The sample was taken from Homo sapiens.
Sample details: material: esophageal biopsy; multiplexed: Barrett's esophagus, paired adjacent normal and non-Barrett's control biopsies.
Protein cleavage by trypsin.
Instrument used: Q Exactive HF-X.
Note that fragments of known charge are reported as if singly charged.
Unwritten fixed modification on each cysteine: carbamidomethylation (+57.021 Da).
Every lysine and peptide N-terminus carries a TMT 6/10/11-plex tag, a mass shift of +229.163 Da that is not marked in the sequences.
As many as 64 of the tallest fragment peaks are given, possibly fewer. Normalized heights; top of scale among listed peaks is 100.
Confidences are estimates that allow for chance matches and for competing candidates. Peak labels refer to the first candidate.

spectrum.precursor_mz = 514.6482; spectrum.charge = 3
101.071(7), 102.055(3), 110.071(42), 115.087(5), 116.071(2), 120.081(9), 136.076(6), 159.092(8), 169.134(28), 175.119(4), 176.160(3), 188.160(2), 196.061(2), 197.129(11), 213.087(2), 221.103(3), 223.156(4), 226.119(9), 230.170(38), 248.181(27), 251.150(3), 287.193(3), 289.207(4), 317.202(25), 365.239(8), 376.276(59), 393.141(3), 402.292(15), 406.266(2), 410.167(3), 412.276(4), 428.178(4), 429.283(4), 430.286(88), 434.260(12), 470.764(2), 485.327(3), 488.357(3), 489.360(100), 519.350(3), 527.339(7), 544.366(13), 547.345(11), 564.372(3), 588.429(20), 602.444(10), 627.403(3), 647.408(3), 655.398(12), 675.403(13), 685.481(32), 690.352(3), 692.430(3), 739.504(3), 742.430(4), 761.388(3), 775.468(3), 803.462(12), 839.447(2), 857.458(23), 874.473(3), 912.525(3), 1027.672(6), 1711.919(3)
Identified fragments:
101.07: immonium Q
169.13: internal PV-CO
197.13: internal PV
213.09: internal DP
226.12: internal PQ
230.17: cleaved tag
289.21: a1+
317.20: b1+
376.28: y1+
402.29: a2+
412.28: b2-H2O+
428.18: internal PQSD
430.29: b2+
489.36: y2+
527.34: b3+
588.43: y3+
627.40: a4+
655.40: b4+
685.48: y4+
742.43: b5+
839.45: b6-H2O+
857.46: b6+
Sequence: SLPQSDPVLK (confident)
Protein match: Glyoxalase domain-containing protein 4 (GLOD4, Q9HC38)